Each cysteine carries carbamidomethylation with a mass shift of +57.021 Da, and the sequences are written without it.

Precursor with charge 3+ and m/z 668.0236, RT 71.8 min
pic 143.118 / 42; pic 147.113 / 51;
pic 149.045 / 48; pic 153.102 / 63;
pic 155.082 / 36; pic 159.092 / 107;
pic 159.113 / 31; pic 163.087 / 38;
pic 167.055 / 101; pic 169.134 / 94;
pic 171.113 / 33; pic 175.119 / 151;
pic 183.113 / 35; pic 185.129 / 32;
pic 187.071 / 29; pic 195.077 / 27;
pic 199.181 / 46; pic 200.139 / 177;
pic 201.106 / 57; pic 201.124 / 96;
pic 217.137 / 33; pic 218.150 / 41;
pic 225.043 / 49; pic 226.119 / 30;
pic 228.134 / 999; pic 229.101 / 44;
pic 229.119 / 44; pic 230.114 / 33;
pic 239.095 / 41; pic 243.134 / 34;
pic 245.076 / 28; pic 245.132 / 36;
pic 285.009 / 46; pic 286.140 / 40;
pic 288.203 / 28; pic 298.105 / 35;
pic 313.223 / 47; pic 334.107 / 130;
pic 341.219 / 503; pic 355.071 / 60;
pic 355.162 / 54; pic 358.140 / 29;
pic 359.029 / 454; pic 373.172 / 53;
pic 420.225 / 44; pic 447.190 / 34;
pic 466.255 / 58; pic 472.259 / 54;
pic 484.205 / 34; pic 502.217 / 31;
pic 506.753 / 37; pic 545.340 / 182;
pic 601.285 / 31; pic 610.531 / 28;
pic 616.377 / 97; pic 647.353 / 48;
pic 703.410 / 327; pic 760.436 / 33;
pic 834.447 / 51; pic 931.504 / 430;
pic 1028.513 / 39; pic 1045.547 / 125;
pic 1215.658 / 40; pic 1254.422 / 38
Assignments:
175.119,y(1)
288.203,y(2)
545.340,y(5)
616.377,y(6)
703.410,y(7)
834.447,y(8)
931.504,y(9)
466.255,y(9)^2
1045.547,y(10)
1215.658,y(12)
228.134,b(2)
341.219,b(3)
472.259,b(4)
1028.513,y(10)-17
200.139,a(2)
313.223,a(3)
143.118,int. LG-28
171.113,int. LG
183.113,int. TV-18
201.106,int. PM-28
201.124,int. TV
217.137,int. LM-28
229.101,int. PM
229.119,int. DL
230.114,int. AGT
245.132,int. LM
286.140,int. DLG
334.107,int. MSD
373.172,int. SDLG
447.190,int. LMSD
Leading candidate: [Carbamyl]-AILMSDLGLNPMSAGTVIR - probable
Modified residues: carbamylation on the N-terminus
Calculated mass: 2001.0387 Da
Precursor mass error: +5.1 ppm
Share of listed intensity explained: 68%
Backbone bonds with an ion: 12 of 18
Source protein: Ribosome-recycling factor (frr, A0A191W5U5)
Residues: 81-99
Species: Vibrio anguillarum
Observed mass: 2001.049 Da

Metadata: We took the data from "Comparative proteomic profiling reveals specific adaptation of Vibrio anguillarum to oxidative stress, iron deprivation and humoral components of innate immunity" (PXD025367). The sample was taken from Vibrio anguillarum. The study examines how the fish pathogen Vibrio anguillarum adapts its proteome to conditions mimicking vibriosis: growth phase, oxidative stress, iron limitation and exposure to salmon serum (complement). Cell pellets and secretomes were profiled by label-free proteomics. The protease here was trypsin. Instrument and fragmentation method: Q Exactive, HCD.